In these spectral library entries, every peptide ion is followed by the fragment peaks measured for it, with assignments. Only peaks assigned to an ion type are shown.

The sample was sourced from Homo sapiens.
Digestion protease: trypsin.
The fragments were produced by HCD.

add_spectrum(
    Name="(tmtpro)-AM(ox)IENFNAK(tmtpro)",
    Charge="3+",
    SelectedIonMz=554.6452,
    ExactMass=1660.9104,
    MZ=[120.08, 226.08, 234.12, 244.09, 262.12, 305.22, 376.25, 451.32, 459.29, 522.36, 523.29, 572.37, 608.38, 619.37, 636.38, 701.42, 765.41, 783.47, 815.46, 879.46, 897.51],
    y=[87, 6, 10, 4, 9, 13, 55, 55, 19, 44, 100, 9, 12, 14, 33, 12, 18, 5, 13, 17, 4],
    assignment=["immonium F", "int. EN-H2O", "int. NF-CO", "int. EN", "int. NF", "intact tag", "b1", "y1", "b2-CH4SO", "y2", "b2", "b3-CH4SO", "a3", "y3-NH3", "b3", "b4-CH4SO", "b4", "y4", "b5-CH4SO", "b5", "y5"]
)
Estimated confidence: secure, 99%

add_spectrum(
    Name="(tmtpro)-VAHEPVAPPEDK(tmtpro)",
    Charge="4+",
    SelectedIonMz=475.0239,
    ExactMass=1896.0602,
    MZ=[110.07, 169.13, 197.13, 268.17, 305.21, 306.69, 371.22, 404.28, 419.74, 447.33, 451.32, 469.28, 504.79, 566.35, 612.38, 677.38, 741.42, 792.44],
    y=[100, 17, 7, 10, 41, 26, 57, 30, 43, 84, 78, 45, 42, 25, 8, 9, 30, 10],
    assignment=["immonium H", "int. PV-CO", "int. PV", "int. PVA", "intact tag", "b3++", "b4++", "b1", "b5++", "a2", "y1", "b6++", "b7++", "y2", "b3", "y3-H2O", "b4", "y4"]
)
Estimated confidence: secure, 99%